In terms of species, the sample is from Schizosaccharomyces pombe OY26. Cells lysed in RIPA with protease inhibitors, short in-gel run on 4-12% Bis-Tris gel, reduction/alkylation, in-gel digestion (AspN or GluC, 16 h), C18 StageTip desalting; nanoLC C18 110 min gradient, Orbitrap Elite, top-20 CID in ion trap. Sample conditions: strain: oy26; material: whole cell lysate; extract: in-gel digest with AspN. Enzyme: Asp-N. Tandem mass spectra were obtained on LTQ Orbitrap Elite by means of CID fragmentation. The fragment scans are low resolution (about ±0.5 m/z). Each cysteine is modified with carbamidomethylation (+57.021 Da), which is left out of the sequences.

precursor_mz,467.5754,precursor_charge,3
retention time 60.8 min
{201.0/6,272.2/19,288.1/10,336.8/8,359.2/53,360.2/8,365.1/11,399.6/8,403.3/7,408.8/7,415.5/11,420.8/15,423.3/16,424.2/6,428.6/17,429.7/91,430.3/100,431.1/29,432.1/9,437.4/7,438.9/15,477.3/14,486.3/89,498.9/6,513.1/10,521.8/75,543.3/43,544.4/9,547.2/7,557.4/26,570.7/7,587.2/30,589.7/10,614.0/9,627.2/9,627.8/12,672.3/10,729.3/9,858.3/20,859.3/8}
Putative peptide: DPRSSEGELAALR
Confidence: very strong
Modified residues: none | Elemental formula: C57H97N19O22 | Theoretical neutral mass: 1399.7056 Da | Share of listed intensity explained: 76% | Cleavages seen: 5 of 12 | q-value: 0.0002 | Protein: Translation initiation factor eIF2B subunit epsilon (tif225, P56287) | Protein positions: 641-653 | Order taken from the database: D1-E8
Identified fragments:
- 272.2: b5²⁺ or y5²⁺
- 288.1: y2
- 336.8: y6²⁺ or b6²⁺
- 359.2: y3
- 360.2: y3 iso1
- 365.1: b7²⁺ or y7²⁺
- 420.8: b8-H2O²⁺ or y8-H2O²⁺
- 429.7: y8²⁺ or b8²⁺
- 430.3: y4
- 431.1: y4 iso1
- 477.3: b9-H2O²⁺
- 486.3: b9²⁺
- 521.8: b10²⁺
- 543.3: y5
- 544.4: y5 iso1
- 557.4: b11²⁺
- 614.0: b12²⁺
- 672.3: y6 or b6
- 729.3: b7 or y7
- 858.3: b8 or y8